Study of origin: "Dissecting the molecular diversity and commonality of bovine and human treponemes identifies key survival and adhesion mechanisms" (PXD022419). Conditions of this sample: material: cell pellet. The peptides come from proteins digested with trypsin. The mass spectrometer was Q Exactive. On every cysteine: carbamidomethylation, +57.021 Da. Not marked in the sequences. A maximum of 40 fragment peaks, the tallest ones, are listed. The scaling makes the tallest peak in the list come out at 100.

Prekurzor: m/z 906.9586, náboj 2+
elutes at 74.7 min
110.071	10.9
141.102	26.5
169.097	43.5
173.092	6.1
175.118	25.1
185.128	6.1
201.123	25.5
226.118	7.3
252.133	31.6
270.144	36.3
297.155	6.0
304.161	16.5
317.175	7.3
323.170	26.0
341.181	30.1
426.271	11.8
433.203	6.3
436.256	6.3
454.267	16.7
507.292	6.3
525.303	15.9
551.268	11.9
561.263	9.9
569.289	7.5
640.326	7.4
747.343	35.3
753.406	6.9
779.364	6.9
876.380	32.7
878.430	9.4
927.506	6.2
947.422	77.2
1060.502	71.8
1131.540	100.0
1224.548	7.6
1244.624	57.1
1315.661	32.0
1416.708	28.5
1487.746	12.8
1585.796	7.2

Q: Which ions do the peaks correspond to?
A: 175.118 is y1; 304.161 is y2; 433.203 is y3; 561.263 is y4; 747.343 is y5; 876.380 is y6; 947.422 is y7; 1060.502 is y8; 1131.540 is y9; 1244.624 is y10; 1315.661 is y11; 1416.708 is y12; 1487.746 is y13; 569.289 is b6; 753.406 is b8; 201.123 is a2; 141.102 is internal-PA-CO; 169.097 is internal-PA; 173.092 is internal-AT; 185.128 is internal-AL; 252.133 is internal-PAT-H2O; 270.144 is internal-PAT; 341.181 is internal-PATA; 454.267 is internal-PATAL; 525.303 is internal-PATALA

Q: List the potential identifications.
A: DIPATALALAEWQEER
Confidence: confident, 99%